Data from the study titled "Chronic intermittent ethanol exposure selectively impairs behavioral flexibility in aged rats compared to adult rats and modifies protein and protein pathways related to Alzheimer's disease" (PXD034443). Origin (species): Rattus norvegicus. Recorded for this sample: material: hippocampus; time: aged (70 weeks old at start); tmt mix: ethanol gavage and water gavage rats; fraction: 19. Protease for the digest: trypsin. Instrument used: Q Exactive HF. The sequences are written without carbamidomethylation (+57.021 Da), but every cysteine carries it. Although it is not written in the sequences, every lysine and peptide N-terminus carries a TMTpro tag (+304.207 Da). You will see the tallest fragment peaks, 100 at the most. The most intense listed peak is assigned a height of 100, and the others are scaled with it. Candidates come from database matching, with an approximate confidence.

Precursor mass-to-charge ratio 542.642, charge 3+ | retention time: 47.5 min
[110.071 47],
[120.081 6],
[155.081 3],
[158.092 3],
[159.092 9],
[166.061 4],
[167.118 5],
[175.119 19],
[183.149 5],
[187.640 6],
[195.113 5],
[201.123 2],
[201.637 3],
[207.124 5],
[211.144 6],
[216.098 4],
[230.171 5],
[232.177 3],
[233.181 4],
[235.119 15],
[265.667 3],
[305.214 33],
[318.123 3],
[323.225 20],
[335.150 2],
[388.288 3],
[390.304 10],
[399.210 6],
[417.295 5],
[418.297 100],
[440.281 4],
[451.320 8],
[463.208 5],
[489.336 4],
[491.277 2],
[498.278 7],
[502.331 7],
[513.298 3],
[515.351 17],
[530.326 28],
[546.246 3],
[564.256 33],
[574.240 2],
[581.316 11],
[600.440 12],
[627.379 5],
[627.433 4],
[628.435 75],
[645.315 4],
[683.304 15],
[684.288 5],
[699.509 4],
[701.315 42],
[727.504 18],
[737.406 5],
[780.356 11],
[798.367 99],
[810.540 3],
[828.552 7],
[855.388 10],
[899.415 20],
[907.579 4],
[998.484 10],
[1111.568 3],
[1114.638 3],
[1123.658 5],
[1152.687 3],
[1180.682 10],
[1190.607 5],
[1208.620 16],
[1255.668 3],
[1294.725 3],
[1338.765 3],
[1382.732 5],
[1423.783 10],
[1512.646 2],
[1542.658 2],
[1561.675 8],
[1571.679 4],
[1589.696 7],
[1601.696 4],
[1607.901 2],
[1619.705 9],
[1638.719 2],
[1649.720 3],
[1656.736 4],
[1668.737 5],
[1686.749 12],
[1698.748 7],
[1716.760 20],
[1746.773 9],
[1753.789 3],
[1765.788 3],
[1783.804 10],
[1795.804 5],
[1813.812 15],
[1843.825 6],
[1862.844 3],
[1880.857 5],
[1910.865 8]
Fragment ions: {"y1 +R": 175.119, "y2 +C": 335.150, "y3 +Q": 463.208, "y4 +T": 564.256, "y5 +H": 701.315, "y6 +P": 798.367, "y7 +T": 899.415, "y8 +V": 998.484, "y9 +L": 1111.568, "y10 +P": 1208.620, "b1 +L": 418.297, "b2 +P": 515.351, "b3 +L": 628.435, "b4 +V": 727.504, "b5 +T": 828.552, "y1-NH3": 158.092, "y2-NH3": 318.123, "y4-H2O": 546.246, "y5-H2O": 683.304, "y5-NH3": 684.288, "y6-H2O": 780.356, "y10-H2O": 1190.607, "b5-H2O": 810.540, "a1": 390.304, "a3": 600.440, "a4": 699.509, "internal PL-CO": 183.149, "internal VT": 201.123, "internal PH-CO": 207.124, "internal PL": 211.144, "internal PH": 235.119, "imm. H": 110.071, "whole tag": 305.214}
Rank 1: LPLVTPHTQCR
P(correct): 99%
Close rivals: none in contention
Mods: only the fixed ones | Elemental formula: C65[13C]7H121N19[15N]2O19S | Backbone bonds with an ion: 10 of 10 | Protein's organism: Rattus norvegicus | Observed mass: 1624.904 Da | Residues the ladder does not order: none